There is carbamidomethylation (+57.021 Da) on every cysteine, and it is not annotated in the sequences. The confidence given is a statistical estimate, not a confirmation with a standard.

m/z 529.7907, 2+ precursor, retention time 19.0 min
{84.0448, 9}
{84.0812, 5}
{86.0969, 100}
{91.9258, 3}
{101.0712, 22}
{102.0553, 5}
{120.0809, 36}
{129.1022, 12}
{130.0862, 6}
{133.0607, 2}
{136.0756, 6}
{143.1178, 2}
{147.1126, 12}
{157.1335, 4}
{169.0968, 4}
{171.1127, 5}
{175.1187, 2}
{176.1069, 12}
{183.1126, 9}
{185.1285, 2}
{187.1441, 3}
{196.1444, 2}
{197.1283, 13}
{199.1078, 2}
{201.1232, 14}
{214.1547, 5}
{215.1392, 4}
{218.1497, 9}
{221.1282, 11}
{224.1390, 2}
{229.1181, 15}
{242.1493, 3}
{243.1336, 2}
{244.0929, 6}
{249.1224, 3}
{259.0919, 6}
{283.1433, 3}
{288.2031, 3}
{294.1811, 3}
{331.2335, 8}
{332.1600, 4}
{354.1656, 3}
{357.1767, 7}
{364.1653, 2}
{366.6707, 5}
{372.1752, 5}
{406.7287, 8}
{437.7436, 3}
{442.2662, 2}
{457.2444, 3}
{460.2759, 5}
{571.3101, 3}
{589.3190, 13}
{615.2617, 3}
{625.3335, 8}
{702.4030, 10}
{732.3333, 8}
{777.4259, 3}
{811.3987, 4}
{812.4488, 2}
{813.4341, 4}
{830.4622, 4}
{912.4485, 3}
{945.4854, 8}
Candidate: LDQIEELAK
Confidence in the match: 0.99
Modifications: none | Molecular formula: C46H79N11O17 | Calculated monoisotopic mass: 1057.5655 Da | Precursor error: +1.2 ppm | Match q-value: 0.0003 | Taxon: Coprothermobacter proteolyticus | Precursor neutral mass: 1057.567 Da | Order taken from the database: none
Fragment matches:
m/z 84.0448: immonium E-H2O
m/z 84.0812: immonium K-NH3
m/z 86.0969: immonium L/I
m/z 101.0712: immonium Q
m/z 102.0553: immonium E
m/z 129.1022: y1-H2O
m/z 130.0862: y1-NH3
m/z 147.1126: y1
m/z 157.1335: LA-CO internal
m/z 185.1285: LA internal
m/z 201.1232: a2
m/z 214.1547: QI-CO internal
m/z 215.1392: IE-CO internal
m/z 218.1497: y2
m/z 229.1181: b2
m/z 242.1493: QI internal
m/z 243.1336: IE internal
m/z 244.0929: DQ internal
m/z 259.0919: EE internal
m/z 331.2335: y3
m/z 354.1656: IEE-H2O internal
m/z 357.1767: b3
m/z 372.1752: IEE internal
m/z 406.7287: y7-H2O(2+)
m/z 442.2662: y4-H2O
m/z 460.2759: y4
m/z 571.3101: y5-H2O
m/z 589.3190: y5
m/z 702.4030: y6
m/z 812.4488: y7-H2O
m/z 813.4341: y7-NH3
m/z 830.4622: y7
m/z 945.4854: y8

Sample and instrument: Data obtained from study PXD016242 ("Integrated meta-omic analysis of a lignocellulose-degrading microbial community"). Enzyme: trypsin. Instrument = Q Exactive; fragmentation = HCD.